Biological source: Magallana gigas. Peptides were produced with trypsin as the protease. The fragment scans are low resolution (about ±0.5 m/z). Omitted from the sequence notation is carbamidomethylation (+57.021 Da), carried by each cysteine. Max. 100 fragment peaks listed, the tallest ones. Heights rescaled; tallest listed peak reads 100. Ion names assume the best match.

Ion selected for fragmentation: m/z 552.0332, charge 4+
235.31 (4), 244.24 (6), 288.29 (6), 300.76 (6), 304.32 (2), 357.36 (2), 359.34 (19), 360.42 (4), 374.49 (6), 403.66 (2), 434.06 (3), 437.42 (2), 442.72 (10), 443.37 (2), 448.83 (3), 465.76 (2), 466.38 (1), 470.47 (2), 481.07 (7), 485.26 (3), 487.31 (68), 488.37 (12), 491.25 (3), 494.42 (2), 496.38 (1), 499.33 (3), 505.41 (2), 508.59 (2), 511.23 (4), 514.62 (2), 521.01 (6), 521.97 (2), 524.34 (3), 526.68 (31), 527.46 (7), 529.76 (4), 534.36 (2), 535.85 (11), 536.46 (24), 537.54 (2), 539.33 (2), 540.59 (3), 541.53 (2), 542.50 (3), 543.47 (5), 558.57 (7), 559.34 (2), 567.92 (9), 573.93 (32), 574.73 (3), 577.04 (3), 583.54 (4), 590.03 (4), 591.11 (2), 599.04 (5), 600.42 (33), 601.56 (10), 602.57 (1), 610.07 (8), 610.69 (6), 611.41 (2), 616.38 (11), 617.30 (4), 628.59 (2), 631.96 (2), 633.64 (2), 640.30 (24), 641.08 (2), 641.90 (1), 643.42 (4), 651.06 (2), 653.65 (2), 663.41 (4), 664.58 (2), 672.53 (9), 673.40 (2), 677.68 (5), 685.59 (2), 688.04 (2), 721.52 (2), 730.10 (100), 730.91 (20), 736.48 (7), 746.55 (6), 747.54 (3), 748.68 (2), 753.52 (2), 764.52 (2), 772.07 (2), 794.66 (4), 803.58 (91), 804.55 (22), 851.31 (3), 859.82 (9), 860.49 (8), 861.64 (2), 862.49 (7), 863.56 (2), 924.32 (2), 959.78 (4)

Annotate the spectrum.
[(288.29, "y2 +IR"), (359.34, "y3 +A"), (487.31, "y4 +Q"), (600.42, "y5 +L"), (862.49, "y7 +DF"), (672.53, "b11++"), (730.10, "b12++ +D"), (803.58, "b13++ +F"), (859.82, "b14++ +L"), (573.93, "b14+++"), (640.30, "b16+++ +QA"), (360.42, "y3 M+1"), (488.37, "y4 M+1"), (601.56, "y5 M+1"), (863.56, "y7 M+1")]

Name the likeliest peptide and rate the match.
NVKPEHYLNTM(ox)DFLQAIR, confident

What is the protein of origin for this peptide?
Isocitrate dehydrogenase [NADP] (Q5QGY7), residues 426 to 443 (other genes whose proteins hold it: 11).

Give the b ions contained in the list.
b11, b12, b13, b14 and b16.

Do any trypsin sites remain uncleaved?
No, none.